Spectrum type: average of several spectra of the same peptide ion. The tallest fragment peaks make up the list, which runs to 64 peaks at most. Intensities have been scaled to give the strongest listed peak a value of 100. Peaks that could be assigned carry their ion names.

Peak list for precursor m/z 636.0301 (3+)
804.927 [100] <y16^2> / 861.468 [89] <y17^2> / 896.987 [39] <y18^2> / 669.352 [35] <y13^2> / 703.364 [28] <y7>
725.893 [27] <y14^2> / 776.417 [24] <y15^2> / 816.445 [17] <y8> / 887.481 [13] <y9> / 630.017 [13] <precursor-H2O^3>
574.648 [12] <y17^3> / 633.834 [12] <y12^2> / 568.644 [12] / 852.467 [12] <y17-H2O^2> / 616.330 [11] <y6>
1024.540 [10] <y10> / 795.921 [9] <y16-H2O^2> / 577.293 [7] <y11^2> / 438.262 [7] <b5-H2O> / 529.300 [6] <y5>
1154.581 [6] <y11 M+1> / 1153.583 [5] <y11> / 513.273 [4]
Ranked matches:
  LALGTLALEHALSSGSPIR, near certain, 99%
PTMs: none | Backbone bonds with an ion: 14 of 18 | Residues the ladder does not order: G15-R19

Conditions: The sample was obtained from Zea mays. Fragment ions were generated by CID.